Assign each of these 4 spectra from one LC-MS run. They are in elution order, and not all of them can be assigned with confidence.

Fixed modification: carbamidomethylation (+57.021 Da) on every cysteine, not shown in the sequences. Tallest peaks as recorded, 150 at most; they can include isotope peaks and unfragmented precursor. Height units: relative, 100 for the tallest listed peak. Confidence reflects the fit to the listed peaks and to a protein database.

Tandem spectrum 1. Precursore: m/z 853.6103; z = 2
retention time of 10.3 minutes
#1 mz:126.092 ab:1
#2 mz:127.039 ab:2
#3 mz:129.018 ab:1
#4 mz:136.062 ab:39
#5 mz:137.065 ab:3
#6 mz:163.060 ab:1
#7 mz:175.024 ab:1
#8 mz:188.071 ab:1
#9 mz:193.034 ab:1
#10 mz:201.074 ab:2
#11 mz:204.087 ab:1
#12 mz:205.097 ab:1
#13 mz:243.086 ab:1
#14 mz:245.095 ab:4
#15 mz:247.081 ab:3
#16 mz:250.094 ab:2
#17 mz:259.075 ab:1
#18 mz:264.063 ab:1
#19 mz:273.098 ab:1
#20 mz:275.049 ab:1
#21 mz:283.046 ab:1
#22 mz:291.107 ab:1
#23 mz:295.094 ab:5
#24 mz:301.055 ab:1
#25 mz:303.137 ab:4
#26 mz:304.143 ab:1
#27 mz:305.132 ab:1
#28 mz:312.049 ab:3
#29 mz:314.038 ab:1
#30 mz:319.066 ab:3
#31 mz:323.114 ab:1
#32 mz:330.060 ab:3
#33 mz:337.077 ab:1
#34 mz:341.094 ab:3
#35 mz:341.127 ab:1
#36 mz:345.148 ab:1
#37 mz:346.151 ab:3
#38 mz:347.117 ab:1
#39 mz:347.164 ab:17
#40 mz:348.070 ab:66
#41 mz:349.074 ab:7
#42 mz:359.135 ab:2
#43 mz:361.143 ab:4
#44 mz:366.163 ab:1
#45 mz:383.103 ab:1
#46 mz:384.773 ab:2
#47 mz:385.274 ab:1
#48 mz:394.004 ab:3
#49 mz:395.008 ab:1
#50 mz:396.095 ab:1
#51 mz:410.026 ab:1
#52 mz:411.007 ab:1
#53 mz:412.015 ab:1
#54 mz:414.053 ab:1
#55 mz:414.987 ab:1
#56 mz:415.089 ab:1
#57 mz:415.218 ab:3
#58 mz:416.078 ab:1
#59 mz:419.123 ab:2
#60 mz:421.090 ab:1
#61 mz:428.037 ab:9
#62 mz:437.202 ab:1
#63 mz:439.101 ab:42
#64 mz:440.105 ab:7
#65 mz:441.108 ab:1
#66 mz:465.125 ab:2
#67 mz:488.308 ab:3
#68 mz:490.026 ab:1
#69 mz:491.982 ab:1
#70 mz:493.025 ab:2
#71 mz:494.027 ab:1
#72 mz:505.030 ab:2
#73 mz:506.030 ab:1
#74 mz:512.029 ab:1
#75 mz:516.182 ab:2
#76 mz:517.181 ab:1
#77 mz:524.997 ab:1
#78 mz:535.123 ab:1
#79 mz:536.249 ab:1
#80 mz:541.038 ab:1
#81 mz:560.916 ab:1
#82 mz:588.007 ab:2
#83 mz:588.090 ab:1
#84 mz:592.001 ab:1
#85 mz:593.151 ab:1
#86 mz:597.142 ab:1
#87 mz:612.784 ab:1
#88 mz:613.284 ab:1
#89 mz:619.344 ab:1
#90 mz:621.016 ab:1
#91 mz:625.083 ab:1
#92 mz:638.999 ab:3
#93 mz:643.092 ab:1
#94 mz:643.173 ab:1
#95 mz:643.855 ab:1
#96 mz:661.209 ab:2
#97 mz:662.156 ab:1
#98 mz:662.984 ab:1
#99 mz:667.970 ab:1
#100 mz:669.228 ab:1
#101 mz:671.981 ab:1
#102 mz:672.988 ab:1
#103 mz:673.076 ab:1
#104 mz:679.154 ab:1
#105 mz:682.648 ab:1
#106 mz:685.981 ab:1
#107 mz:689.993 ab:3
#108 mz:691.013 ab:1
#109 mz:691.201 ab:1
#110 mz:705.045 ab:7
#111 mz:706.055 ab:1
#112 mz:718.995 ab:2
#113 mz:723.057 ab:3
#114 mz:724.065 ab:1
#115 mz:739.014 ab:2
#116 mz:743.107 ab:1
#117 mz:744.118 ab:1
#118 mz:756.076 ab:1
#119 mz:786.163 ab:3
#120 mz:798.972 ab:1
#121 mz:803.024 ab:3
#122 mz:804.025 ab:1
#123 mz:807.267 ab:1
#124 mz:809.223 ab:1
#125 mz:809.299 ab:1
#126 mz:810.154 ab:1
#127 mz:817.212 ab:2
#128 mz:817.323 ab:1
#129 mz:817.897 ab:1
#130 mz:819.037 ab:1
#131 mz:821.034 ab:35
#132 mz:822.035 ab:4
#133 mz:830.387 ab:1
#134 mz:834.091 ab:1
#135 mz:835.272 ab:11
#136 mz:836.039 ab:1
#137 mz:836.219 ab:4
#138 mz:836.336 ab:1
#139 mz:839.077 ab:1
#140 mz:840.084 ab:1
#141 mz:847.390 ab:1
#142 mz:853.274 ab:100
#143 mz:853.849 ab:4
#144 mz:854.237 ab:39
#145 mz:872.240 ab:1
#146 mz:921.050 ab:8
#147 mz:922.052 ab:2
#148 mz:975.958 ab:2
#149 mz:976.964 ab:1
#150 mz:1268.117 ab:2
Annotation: -
What it could be: not identified

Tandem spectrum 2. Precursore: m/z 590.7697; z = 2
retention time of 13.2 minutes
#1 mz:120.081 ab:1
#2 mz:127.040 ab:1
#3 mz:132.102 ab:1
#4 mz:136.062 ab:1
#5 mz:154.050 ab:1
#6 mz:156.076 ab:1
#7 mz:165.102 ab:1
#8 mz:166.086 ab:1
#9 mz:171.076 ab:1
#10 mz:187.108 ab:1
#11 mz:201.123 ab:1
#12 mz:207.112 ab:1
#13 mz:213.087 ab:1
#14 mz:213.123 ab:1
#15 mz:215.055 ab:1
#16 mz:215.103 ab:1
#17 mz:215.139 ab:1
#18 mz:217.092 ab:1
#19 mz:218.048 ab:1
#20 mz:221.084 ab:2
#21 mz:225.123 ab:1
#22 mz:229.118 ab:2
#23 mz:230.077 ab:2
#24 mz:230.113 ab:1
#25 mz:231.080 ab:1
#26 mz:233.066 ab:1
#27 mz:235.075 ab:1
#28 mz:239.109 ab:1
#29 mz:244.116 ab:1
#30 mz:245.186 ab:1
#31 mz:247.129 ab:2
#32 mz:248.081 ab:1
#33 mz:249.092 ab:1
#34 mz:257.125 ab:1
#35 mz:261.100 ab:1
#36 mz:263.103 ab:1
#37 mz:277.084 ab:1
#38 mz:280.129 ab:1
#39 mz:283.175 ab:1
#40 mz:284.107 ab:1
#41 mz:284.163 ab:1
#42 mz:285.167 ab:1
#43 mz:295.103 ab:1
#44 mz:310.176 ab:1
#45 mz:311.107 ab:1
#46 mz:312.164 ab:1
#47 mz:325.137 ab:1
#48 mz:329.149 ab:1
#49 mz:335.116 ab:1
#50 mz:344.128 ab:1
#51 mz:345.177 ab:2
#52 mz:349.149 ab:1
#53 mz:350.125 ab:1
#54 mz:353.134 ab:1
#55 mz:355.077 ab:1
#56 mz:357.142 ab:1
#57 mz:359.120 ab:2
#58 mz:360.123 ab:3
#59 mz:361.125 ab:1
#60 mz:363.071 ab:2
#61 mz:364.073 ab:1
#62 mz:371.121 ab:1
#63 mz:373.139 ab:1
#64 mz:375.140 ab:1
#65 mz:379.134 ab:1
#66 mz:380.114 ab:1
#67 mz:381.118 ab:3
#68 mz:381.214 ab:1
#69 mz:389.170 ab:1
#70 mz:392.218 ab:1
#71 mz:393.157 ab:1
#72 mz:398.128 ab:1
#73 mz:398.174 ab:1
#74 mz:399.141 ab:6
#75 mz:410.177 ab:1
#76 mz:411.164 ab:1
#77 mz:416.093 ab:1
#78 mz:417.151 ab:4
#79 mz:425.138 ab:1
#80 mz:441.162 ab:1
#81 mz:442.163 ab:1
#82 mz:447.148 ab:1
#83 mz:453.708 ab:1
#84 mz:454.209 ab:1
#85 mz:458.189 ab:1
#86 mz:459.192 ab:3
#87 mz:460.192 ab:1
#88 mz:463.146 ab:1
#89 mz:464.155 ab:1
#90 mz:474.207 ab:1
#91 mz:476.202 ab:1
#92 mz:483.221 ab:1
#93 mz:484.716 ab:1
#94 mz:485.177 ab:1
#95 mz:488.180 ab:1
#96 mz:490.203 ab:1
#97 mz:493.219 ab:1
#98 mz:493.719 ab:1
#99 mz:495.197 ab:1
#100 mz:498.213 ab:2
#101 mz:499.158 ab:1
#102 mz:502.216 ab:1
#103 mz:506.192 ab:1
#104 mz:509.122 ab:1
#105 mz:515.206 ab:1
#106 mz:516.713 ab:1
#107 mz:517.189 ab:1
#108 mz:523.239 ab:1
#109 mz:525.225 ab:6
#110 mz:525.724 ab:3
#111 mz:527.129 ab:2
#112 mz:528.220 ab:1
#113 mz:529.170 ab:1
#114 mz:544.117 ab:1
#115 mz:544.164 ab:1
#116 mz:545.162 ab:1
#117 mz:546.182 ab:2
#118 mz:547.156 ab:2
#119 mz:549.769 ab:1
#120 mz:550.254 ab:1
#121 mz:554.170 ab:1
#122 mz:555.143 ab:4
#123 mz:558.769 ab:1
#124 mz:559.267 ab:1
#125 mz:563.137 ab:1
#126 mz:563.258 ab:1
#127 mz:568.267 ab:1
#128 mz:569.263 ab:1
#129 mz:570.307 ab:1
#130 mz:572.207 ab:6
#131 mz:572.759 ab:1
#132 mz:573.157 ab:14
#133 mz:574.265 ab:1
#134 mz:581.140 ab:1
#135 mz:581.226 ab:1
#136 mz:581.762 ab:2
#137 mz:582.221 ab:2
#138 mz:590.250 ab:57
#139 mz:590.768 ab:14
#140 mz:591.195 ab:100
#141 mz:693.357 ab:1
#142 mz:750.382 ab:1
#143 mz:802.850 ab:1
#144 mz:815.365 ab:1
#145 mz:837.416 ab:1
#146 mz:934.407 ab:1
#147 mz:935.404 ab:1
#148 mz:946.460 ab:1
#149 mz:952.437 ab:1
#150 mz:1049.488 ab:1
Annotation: 590.768 = p 2+, 581.762 = p-H2O 2+, 483.221 = y4, 344.128 = b3, 156.076 = y1, 750.382 = y7, 257.125 = y2, 952.437 = y9, 693.357 = y6, 460.192 = a5, 1049.488 = y10, 837.416 = y8, 488.180 = b5
What it could be:
1) MPDSGPLPETH | highly likely, 90%
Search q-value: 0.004
Residues the ladder does not order: P6-L7, P8-E9

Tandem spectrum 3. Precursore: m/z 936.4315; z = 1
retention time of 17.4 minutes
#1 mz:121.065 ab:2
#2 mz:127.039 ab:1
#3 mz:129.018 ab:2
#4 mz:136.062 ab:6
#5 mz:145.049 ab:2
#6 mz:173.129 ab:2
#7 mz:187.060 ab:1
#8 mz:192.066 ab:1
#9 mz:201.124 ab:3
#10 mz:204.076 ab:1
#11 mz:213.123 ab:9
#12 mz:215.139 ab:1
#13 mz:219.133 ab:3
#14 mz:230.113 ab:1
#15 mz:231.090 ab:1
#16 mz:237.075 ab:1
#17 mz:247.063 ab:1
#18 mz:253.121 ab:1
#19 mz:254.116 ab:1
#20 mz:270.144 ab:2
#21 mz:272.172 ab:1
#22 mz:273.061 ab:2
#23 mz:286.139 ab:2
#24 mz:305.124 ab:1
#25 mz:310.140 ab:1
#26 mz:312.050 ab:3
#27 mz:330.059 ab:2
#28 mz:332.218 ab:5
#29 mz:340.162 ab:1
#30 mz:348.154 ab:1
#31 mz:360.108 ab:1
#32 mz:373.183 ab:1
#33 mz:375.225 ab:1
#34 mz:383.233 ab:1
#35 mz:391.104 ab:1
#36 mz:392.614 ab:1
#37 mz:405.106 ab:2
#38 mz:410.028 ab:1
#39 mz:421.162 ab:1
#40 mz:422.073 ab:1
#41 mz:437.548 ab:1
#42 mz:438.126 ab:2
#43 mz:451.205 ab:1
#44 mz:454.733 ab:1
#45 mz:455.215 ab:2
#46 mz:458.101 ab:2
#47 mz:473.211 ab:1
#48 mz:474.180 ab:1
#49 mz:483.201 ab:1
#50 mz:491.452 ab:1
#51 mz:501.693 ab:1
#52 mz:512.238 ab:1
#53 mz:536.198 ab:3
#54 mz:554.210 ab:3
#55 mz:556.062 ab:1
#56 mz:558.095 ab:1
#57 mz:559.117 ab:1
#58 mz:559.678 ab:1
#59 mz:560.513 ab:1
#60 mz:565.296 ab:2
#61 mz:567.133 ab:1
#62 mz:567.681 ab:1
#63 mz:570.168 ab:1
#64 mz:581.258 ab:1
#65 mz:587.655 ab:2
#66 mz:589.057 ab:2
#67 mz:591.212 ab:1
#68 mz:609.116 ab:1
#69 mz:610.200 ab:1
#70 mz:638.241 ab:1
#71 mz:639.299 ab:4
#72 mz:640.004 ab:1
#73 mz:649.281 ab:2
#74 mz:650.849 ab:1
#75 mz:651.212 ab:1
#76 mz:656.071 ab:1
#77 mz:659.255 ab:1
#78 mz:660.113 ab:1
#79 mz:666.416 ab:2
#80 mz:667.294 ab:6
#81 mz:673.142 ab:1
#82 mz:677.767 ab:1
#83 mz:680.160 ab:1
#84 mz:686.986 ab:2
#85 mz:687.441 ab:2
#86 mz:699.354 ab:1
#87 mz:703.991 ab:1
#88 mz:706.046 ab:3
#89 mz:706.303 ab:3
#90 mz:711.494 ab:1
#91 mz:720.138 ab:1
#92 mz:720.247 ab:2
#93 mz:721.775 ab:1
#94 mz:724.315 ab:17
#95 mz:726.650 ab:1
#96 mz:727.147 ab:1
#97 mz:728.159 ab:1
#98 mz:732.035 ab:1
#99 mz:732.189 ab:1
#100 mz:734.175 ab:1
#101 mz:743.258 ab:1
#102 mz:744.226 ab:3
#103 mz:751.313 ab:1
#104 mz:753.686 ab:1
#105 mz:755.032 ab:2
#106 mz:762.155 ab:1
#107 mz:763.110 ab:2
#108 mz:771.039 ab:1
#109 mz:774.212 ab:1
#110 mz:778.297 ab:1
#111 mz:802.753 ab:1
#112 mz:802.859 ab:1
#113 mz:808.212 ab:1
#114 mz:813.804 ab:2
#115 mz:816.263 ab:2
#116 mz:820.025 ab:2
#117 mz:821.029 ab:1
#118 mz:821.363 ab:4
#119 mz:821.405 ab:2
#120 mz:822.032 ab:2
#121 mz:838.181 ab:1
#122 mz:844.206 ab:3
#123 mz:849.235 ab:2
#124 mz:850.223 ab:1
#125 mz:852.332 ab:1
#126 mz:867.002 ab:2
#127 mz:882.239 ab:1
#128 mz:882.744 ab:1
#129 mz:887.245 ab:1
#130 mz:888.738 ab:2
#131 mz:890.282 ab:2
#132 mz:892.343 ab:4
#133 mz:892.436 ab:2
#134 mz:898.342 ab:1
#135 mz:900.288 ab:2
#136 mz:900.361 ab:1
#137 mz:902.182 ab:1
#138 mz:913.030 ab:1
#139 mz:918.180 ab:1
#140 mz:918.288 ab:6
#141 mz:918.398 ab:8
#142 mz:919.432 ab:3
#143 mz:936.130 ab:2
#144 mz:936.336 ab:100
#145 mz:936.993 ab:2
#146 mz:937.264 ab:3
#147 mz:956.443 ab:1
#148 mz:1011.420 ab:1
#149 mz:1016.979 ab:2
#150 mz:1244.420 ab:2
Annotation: 724.315 = b7, 213.123 = y2, 667.294 = b6, 639.299 = a6, 821.363 = b8, 536.198 = b5-H2O, 554.210 = b5, 706.303 = b7-H2O, 821.405 = y8, 455.215 = int. PDEL, 270.144 = y3, 649.281 = b6-H2O, 512.238 = int. PDELG, 383.233 = y4, 310.140 = b3
What it could be:
1) DPPDELGPP | highly likely, 95%
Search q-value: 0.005
Residues the ladder does not order: D4-E5

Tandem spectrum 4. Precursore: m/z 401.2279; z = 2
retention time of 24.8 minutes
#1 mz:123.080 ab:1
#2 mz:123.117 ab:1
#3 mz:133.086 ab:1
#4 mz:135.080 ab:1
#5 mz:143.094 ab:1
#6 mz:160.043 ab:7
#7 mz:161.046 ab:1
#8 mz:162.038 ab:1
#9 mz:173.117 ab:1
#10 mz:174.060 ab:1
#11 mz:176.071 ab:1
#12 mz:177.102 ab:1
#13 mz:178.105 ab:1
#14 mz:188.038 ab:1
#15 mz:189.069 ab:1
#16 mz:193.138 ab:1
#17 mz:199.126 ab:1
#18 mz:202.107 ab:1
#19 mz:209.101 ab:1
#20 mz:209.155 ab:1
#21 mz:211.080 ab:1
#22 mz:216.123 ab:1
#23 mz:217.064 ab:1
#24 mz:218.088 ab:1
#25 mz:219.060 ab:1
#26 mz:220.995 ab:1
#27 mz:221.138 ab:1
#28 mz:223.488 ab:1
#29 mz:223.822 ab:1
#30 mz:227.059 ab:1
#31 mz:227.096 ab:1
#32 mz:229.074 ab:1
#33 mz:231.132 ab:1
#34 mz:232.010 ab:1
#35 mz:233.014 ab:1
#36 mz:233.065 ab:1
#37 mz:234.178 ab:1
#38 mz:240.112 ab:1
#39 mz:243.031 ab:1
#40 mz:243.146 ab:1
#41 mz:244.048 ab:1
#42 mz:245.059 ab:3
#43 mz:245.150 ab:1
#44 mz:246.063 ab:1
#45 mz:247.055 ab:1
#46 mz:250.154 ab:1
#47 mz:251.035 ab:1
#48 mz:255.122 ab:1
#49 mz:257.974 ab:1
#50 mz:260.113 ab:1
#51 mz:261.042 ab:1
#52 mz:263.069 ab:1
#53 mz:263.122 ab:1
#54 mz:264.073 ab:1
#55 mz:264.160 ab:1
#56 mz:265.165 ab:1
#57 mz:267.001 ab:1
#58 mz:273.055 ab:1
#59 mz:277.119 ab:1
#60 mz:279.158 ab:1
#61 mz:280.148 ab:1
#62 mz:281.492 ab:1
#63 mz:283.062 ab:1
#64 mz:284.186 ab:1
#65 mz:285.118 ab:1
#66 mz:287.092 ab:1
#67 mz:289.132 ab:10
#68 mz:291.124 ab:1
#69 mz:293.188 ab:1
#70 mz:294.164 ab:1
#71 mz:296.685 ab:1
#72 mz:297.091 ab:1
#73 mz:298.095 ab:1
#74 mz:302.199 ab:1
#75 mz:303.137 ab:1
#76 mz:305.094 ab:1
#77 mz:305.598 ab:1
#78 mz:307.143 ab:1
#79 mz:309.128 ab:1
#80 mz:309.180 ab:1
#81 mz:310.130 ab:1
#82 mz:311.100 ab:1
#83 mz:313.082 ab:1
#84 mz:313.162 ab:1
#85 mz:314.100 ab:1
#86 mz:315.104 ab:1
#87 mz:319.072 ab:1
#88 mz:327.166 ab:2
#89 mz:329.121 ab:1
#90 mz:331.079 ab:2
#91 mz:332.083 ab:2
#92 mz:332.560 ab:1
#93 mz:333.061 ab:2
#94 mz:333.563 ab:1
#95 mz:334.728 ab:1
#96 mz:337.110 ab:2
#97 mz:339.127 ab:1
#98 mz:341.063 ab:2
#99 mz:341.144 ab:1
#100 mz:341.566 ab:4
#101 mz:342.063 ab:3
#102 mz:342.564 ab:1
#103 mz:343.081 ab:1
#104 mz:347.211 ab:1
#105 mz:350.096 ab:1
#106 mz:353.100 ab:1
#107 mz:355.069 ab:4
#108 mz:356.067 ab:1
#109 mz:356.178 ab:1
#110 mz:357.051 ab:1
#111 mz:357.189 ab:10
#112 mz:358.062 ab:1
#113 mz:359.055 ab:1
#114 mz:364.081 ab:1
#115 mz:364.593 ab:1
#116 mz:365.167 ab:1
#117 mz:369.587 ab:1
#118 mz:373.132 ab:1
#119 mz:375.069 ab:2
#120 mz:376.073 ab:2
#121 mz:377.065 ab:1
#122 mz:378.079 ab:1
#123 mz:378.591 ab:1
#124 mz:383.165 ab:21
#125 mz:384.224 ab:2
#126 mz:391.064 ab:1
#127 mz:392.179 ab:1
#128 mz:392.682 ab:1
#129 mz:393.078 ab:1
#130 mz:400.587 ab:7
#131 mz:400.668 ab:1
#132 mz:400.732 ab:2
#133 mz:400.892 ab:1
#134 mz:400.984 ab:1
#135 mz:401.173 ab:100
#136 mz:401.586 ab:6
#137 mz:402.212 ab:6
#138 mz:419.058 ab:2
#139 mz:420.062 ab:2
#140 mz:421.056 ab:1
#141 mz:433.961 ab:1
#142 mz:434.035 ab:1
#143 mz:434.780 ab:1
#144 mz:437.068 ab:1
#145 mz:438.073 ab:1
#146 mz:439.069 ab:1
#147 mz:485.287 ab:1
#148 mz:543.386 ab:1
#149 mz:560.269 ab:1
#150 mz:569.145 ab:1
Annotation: -
What it could be: none found

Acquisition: The analysed material came from Homo sapiens. Sample details: strain: A375; material: melanoma cells; extract: MHC class I immunopeptides (mild acid elution); method: Orbitrap Astral, data dependent acquisition. These are peptides measured without any protease digest. Fragmentation = HCD.